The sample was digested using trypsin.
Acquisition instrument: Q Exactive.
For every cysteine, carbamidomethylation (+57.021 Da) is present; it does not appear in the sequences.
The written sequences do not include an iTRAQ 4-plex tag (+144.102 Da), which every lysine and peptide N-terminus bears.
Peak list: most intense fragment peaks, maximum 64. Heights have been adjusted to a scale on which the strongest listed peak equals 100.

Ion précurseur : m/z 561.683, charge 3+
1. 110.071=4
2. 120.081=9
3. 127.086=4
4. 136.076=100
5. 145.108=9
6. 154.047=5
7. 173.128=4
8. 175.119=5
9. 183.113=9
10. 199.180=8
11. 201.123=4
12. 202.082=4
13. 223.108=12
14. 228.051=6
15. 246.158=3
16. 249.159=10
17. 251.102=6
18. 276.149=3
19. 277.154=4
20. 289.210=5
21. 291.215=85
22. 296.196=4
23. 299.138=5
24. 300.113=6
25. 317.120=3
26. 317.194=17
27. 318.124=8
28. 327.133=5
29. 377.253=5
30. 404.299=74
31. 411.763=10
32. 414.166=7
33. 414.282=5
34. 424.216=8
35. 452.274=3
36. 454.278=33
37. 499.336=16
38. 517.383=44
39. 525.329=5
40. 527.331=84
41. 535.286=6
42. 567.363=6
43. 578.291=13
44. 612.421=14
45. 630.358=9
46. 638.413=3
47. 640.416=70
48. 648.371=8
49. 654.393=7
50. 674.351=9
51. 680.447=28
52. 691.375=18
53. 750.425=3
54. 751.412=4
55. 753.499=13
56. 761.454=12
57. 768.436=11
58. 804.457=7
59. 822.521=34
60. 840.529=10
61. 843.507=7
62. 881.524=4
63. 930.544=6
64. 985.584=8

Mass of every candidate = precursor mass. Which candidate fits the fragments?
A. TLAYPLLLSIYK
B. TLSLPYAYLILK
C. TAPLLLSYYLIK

C.

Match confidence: 99%
Fragment assignments: 291.215 y1, 404.299 y2, 517.383 y3, 680.447 y4, 843.507 y5, 930.544 y6, 246.158 b1, 317.194 b2, 527.331 b4, 640.416 b5, 753.499 b6, 840.529 b7, 822.521 b7-H2O, 985.584 b8-H2O, 499.336 a4, 612.421 a5, 173.128 internal LS-CO, 183.113 internal LS-H2O, 201.123 internal LS, 223.108 internal SY-CO, 249.159 internal YL-CO, 251.102 internal SY, 277.154 internal YL, 299.138 internal YY-CO, 327.133 internal YY, 414.166 internal SYY, 136.076 Y immonium, 145.108 whole tag